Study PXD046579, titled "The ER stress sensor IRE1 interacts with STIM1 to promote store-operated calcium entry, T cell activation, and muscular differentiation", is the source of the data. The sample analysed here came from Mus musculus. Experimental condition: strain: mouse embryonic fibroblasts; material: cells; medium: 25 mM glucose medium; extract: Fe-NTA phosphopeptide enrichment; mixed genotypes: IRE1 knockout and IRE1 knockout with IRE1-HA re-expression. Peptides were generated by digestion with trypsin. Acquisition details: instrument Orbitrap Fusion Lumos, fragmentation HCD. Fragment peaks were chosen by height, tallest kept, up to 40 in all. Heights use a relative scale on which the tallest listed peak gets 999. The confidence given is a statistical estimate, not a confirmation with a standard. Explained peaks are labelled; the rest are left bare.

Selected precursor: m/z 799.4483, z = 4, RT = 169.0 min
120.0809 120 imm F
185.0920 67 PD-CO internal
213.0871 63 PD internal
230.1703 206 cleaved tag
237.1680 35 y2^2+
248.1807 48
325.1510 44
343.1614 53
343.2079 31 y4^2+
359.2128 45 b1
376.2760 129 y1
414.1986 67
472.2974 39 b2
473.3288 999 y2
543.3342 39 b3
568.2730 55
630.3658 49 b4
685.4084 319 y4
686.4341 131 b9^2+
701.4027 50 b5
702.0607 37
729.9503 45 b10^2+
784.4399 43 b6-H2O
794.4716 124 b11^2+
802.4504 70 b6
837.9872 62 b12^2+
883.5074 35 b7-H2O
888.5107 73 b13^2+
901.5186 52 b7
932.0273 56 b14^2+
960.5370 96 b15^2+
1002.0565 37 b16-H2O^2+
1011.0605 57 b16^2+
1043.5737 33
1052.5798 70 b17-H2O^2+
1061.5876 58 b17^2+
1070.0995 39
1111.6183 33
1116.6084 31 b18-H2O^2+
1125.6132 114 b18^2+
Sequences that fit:
1) (tmt)-ELASATVIK(tmt)SESTSGTTQFIPDPK(tmt) | secure
Precursor error: -1.6 ppm | Intensity explained: 89% | Bonds covered: 20 of 23 | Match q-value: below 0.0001 | Source protein: MICOS complex subunit Mic27 (Apool, Q78IK4) | Residues: 223-246 | Organism: Mus musculus | Order not fixed by the main ion series: I8-K9, F19-I20, P21-D22